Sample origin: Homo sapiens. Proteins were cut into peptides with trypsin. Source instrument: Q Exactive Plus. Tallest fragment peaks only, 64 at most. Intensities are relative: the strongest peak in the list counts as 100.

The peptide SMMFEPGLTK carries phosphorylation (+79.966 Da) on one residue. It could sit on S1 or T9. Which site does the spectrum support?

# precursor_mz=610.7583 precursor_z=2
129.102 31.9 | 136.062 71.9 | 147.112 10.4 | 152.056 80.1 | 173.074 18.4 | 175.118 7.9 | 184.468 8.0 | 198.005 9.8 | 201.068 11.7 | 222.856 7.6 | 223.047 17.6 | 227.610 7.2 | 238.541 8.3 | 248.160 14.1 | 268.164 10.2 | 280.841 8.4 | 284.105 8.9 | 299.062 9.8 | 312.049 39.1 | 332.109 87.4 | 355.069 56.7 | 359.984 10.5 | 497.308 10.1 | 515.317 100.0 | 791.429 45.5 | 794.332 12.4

When tested against y2+ at 248.160, y5+ at 515.317 and y7+ at 791.429, the placement at S1 holds and the placement at T9 does not. S1 carries the modification: S(ph)MMFEPGLTK.

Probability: 99%
Identified fragments: 129.102: y1-H2O+ | 147.112: y1+ | 201.068: b2-H3PO4+ | 248.160: y2+ | 268.164: internal PGL | 332.109: b3-H3PO4+ | 497.308: y5-H2O+ | 515.317: y5+ | 791.429: y7+